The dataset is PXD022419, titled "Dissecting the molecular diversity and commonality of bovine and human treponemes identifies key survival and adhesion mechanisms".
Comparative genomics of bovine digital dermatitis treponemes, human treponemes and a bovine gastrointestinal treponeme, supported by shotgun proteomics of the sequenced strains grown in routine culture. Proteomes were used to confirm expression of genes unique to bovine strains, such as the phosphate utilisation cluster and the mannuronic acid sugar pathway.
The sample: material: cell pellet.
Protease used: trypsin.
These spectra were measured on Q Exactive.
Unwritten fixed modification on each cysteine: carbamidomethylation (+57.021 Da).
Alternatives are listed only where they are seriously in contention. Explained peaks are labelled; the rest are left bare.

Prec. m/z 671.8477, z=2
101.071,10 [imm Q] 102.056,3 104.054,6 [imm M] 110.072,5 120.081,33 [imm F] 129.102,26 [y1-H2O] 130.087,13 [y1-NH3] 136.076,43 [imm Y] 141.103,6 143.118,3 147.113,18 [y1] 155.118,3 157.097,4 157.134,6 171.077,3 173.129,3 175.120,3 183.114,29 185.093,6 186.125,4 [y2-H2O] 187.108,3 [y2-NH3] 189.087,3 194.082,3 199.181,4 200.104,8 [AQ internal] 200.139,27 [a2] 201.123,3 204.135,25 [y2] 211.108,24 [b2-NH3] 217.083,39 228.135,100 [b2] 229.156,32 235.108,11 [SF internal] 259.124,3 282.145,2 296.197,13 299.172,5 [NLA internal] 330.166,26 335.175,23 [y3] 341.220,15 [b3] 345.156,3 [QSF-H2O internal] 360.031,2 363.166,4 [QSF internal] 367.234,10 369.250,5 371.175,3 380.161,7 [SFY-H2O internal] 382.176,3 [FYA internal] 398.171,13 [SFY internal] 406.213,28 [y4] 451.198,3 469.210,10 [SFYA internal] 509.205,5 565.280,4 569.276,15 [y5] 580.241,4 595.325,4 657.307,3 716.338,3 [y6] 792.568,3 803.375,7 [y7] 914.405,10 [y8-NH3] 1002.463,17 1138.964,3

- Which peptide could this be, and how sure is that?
  1. LNLAQSFYAMGK, probability 99%

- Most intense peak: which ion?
  That's b2 at m/z 228.135, in other words the first 2 residues (LN), charge 1+.

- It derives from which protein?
  Tetratricopeptide repeat protein (FUT82_08490, A0AAE6ITK8, Treponema phagedenis), residues 250 to 261; it is shared, with other genes numbering 1.